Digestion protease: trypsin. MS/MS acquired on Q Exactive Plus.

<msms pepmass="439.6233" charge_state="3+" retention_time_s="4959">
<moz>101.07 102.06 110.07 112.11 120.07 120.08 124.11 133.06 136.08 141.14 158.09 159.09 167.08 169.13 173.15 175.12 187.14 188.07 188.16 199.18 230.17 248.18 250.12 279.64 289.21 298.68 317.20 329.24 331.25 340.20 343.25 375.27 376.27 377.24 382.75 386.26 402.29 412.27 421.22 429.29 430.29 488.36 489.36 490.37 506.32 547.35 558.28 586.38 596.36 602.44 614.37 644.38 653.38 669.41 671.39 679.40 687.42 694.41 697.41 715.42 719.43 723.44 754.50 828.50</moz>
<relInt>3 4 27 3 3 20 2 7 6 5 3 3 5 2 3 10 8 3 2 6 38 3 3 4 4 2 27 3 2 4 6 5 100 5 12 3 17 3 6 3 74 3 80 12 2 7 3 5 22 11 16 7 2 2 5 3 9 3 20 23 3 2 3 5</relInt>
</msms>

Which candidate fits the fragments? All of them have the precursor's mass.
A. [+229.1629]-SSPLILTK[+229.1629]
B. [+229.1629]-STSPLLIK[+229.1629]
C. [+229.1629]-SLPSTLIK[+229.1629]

Choice C, [+229.1629]-SLPSTLIK[+229.1629].

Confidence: 0.98
Peak assignments:
y1 376.27
y2 489.36
b2 430.29
intact tag 230.17
b1 317.20
b5 715.42
b4-H2O 596.36
b5-H2O 697.41
a2 402.29
b4 614.37
y3 602.44
a5 687.42
a4 586.38
b6 828.50
a1 289.21
b2-H2O 412.27